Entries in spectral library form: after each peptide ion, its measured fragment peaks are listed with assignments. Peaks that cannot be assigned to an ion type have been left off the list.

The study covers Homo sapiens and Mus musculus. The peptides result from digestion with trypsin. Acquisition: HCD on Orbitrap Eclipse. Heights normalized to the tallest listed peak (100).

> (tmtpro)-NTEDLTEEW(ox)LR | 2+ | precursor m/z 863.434
158.092	10	y1-NH3
175.119	51	y1
231.097	8	int(TE)
271.176	7	y2-NH3
288.203	12	y2
305.214	17	tag ion
332.124	9	int(EW(ox))
419.258	14	b1
490.277	35	y3
619.320	32	y4
649.348	10	b3
748.363	11	y5
764.374	43	b4
849.410	12	y6
877.458	15	b5
962.494	100	y7
978.505	9	b6
1077.521	23	y8
1107.550	11	b7
1206.565	10	y9
1236.591	15	b8
1307.609	10	y10
Estimated confidence: good

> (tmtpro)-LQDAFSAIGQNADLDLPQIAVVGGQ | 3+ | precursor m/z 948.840
120.081	33	imm. F
147.076	34	y1
186.087	19	y2-H2O
187.071	16	y2-NH3
198.124	14	int(PQ-CO)
204.098	19	y2
226.119	88	int(PQ)
261.119	19	y3
305.214	9	tag ion
339.203	42	int(LPQ)
360.188	14	y4
371.168	8	int(GQNA)
390.304	10	a1
410.240	32	int(PQIA)
418.299	40	b1
509.308	13	int(PQIAV)
546.358	25	b2
661.384	100	b3
732.421	88	b4
851.494	11	a5
879.489	38	b5
966.522	38	b6
1009.564	7	a7
1019.548	35	b7-H2O
1037.558	52	b7
1150.642	27	b8
1207.664	8	b9
Estimated confidence: firm

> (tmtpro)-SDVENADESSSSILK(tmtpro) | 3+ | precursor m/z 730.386
186.087	9	int(NA)
199.071	5	int(ES-H2O)
217.082	6	int(ES)
226.082	11	int(EN-H2O)
244.093	12	int(EN)
245.077	16	int(DE)
301.114	6	int(NAD)
305.214	9	tag ion
314.098	8	int(DES-H2O)
332.109	5	int(DES)
392.246	5	b1
430.157	6	int(ENAD)
451.320	75	y1
507.273	54	b2
564.404	100	y2
578.347	5	a3
606.342	82	b3
677.488	16	y3
707.389	8	a4
735.384	90	b4
764.519	14	y4
849.427	42	b5
851.551	7	y5
920.464	38	b6
1018.464	7	b7-NH3
1035.490	34	b7
1164.533	16	b8
1494.649	6	b12-H2O
Estimated confidence: firm

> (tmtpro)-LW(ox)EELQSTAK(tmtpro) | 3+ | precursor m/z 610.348
241.082	8	int(EE-H2O)
259.092	10	int(EE)
305.214	35	tag ion
390.304	11	a1
418.299	79	b1
451.320	89	y1
522.357	56	y2
620.373	51	b2
623.405	17	y3
710.436	26	y4
721.420	10	a3
749.415	68	b3
850.462	16	a4
878.457	100	b4
991.541	19	b5
Estimated confidence: good

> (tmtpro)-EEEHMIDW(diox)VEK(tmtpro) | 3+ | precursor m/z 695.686
267.109	3	int(EH)
269.107	3	int(HM)
305.214	7	tag ion
334.103	4	int(DW(diox))
406.199	4	b4-H2O^2
415.204	74	b4^2
434.257	10	b1
447.188	3	int(IDW(diox))
451.320	19	y1
480.725	9	b5^2
535.305	4	a2
562.352	4	y2-H2O
563.300	21	b2
580.363	22	y2
594.780	7	b7^2
664.348	15	a3
679.431	8	y3
692.342	100	b3
703.815	3	b8^2
801.406	8	a4
829.401	16	b4
880.474	4	y4-NH3
897.500	3	y4
960.441	5	b5
1012.527	11	y5
1125.611	4	y6
Estimated confidence: good

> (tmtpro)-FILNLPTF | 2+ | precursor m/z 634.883
120.081	7	imm. F
166.086	9	y1
171.113	39	int(PT-CO)
181.097	7	int(PT-H2O)
199.108	40	int(PT)
200.139	3	int(LN-CO)
211.144	2	int(LP)
228.134	6	int(LN)
249.123	5	y2-H2O
267.134	34	y2
305.214	12	tag ion
346.176	5	y3-H2O
364.187	32	y3
424.288	18	a1
452.283	83	b1
537.372	13	a2
565.367	89	b2
650.455	5	a3
678.450	61	b3
764.498	18	a4
792.493	100	b4
877.582	6	a5
905.576	13	b5
Estimated confidence: firm